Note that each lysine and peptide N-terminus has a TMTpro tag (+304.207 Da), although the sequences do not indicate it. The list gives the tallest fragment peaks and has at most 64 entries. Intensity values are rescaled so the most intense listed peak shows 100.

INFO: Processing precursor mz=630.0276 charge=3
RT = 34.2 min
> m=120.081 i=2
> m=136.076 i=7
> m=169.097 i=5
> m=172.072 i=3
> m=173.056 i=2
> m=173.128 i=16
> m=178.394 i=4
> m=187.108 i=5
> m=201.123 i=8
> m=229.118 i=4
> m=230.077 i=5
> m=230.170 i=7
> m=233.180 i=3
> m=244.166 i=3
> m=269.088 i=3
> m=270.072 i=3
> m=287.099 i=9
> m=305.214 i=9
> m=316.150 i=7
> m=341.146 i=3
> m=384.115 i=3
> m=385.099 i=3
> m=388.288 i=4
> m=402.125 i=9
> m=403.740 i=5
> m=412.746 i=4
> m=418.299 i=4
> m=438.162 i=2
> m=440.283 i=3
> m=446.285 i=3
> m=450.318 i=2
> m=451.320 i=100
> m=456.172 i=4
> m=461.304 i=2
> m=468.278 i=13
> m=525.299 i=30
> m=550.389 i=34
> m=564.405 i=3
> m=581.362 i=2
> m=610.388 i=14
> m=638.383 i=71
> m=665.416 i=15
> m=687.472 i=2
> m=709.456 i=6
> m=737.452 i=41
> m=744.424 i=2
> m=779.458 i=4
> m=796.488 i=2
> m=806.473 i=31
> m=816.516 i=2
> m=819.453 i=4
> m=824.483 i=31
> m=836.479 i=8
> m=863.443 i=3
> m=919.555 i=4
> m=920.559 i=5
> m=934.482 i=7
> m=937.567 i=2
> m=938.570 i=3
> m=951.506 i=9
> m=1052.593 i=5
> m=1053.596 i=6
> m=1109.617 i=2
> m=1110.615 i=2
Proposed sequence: YGLVSIDGNDVK, probability 0.99
Elemental formula: C72[13C]14H140N16[15N]4O26
Precursor error: +0.6 ppm
Backbone bonds with an ion: 11 of 11
Protein match: 1,3-beta-glucanosyltransferase GAS1 (GAS1, P22146)
Location: 303-314
Organism: Saccharomyces cerevisiae
Precursor neutral mass: 1887.061 Da
Order not shown by the fragments: none
Fragment matches:
136.076: Imm-Y
169.097: internal VS-H2O
172.072: internal GN
173.056: internal DG
173.128: internal SI-CO
187.108: internal VS
201.123: internal SI
229.118: internal ID
230.077: internal ND
287.099: internal DGN
305.214: tag ion
316.150: internal SID
402.125: internal DGND
440.283: a1+
451.320: y1+
468.278: b1+
525.299: b2+
550.389: y2+
610.388: a3+
638.383: b3+
665.416: y3+
709.456: a4+
737.452: b4+
779.458: y4+
796.488: a5+
806.473: b5-H2O+
819.453: y5-NH3+
824.483: b5+
836.479: y5+
919.555: b6-H2O+
934.482: y6-NH3+
937.567: b6+
951.506: y6+
1052.593: b7+
1053.596: b7+ M+1
1109.617: b8+
1110.615: b8+ M+1

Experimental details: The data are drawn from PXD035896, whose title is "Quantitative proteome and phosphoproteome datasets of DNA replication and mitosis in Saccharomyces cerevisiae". Biological source: Saccharomyces cerevisiae. The sample: strain: W303; material: cells; genotype: wild type; medium: YEPD (yeast extract, peptone, glucose); method: TMT isobaric labelling. The protein sample was treated with trypsin for digestion. Method used for fragmentation: HCD.